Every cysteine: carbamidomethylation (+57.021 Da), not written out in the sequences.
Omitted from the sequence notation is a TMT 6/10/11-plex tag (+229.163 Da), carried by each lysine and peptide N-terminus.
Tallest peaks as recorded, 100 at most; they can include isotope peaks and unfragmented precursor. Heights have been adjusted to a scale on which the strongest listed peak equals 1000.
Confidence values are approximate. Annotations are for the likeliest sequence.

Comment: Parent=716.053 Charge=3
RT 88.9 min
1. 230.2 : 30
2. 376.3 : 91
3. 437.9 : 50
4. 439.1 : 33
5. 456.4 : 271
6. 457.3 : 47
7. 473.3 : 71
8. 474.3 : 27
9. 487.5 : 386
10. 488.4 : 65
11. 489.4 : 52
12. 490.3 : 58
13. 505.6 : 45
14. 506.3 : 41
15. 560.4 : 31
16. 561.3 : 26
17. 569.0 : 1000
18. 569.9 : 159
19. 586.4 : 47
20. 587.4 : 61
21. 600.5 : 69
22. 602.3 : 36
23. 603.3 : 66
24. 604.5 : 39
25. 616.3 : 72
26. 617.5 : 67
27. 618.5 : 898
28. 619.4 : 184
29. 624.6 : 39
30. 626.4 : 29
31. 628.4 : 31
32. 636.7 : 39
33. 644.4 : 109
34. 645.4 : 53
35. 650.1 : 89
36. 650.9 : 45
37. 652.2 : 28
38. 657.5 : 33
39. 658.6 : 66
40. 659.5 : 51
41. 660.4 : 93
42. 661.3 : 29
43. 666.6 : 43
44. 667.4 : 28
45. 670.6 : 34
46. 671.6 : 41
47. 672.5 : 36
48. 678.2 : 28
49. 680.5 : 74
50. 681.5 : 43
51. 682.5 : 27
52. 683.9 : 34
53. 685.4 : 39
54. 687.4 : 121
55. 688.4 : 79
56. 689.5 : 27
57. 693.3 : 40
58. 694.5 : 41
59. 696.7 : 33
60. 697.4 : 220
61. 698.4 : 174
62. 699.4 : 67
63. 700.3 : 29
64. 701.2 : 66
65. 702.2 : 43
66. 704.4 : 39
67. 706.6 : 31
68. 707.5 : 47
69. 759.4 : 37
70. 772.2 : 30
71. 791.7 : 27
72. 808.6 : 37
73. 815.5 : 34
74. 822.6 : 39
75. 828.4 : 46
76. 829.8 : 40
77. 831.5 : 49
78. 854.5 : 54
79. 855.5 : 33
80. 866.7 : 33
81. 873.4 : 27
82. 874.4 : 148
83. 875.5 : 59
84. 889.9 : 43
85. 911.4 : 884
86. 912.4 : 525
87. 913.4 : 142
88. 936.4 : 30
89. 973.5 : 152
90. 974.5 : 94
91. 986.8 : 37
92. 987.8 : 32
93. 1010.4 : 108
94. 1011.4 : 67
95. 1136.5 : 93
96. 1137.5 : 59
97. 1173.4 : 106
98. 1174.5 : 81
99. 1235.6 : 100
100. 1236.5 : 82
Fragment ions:
y5+ 701.2
y7+ +PL 911.4
y7++ 456.4
y8+ +V 1010.4
y9+ +Y 1173.4
b4+ 660.4
b5+ +V 759.4
b6+ +D 874.4
b7+ +V 973.5
b7++ 487.5
b8+ +Y 1136.5
b8++ 569.0
b9+ +V 1235.6
b9++ 618.5
b4+ iso1 661.3
b6+ iso1 875.5
y7+ iso1 912.4
b7+ iso1 974.5
y8+ iso1 1011.4
b8+ iso1 1137.5
y9+ iso1 1174.5
b9+ iso1 1236.5
Peptide call: YGPIVDVYVPLDFYTR [99%]
Calculated mass: 2145.1349 Da
Intensity explained: 56%
Backbone bonds with an ion: 7 of 15
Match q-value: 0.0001
Observed mass: 2145.137 Da

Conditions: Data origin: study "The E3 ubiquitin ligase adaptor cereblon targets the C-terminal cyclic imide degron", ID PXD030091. Organisms in this study: Homo sapiens and Bos taurus. The sample: strain: HEK293T; material: cells. The digest was prepared with trypsin. Instrument: Orbitrap Fusion Lumos, CID. Low-resolution MS/MS; allow 0.5 m/z on fragment masses.